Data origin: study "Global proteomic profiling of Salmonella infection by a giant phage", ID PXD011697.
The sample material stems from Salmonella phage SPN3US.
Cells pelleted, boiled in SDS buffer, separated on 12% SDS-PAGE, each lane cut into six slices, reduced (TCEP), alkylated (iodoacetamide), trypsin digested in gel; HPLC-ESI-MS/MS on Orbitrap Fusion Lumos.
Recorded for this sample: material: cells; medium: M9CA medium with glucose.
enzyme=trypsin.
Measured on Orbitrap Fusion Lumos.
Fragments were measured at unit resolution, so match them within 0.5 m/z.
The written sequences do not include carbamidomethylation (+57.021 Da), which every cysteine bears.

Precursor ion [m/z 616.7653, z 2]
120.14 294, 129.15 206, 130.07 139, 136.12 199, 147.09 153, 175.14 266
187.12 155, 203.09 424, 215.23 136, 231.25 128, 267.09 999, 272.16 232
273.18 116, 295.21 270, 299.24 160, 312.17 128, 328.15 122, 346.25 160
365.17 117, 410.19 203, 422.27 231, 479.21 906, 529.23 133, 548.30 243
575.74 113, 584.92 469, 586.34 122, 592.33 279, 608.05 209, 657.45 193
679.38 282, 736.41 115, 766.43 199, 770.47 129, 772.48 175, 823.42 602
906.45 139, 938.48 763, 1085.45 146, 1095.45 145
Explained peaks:
| m/z | ion |
|---|---|
| 147.09 | y1 +K |
| 365.17 | y2 +W[Dioxidation] |
| 422.27 | y3 +G |
| 479.21 | y4 +G |
| 592.33 | y5 +I |
| 679.38 | y6 +S |
| 766.43 | y7 +S |
| 823.42 | y8 +G |
| 938.48 | y9 +D |
| 1085.45 | y10 +F |
| 295.21 | b2 +M[Oxidation]F |
| 410.19 | b3 +D |
| 129.15 | y1-H2O |
| 736.41 | b7-H2O |
| 267.09 | a2 |
| 608.05 | precursor-H2O 2+ |
Best match: M[Oxidation]FDGSSIGGW[Dioxidation]K - 90%
Modifications: oxidation on M1 and dioxidation on W10 | Molecular formula: C53H77N13O19S | Precursor mass error: -1.5 ppm | Bond coverage: 10 of 10 | Measured neutral mass: 1231.516 Da | Residues whose order the peaks leave open: none